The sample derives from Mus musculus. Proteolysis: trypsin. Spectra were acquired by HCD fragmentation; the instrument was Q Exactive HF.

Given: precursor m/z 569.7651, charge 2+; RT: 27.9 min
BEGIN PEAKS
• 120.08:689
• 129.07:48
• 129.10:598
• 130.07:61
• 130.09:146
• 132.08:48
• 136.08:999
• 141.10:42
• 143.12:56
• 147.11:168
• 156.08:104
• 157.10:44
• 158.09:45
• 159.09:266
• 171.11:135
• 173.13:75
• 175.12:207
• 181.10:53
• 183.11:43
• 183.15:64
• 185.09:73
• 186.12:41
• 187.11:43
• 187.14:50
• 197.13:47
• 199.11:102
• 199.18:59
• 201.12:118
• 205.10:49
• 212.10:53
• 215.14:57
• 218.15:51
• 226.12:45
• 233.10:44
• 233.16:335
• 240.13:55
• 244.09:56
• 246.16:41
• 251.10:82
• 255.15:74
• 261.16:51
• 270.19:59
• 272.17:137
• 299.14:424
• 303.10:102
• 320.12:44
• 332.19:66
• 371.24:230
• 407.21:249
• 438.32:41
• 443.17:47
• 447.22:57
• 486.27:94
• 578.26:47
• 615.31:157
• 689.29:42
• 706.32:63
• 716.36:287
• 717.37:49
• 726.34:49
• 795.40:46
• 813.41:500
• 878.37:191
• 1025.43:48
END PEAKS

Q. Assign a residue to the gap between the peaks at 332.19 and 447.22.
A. The peaks are 115.03 apart, matching aspartate (D) with residue mass 115.03.

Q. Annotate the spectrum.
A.
147.11  y1 +K
218.15  y2 +A
332.19  y3 +N
447.22  y4 +D
578.26  y5 +M
706.32  y6 +Q
878.37  y8 +GD
1025.43  y9 +F
261.16  b2 +LF
129.10  y1-H2O
130.09  y1-NH3
201.12  y2-NH3
689.29  y6-NH3
233.16  a2
320.12  internal FGD
120.08  imm(F)

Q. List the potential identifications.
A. LFGDQMDNAK
ID confidence: confident
Alternative assignments: nothing close

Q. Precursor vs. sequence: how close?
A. m/z (calc) = 569.7635; error = +2.8 ppm.

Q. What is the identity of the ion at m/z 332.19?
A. It is y3 at m/z 332.19: the last 3 residues (NAK), charge 1+.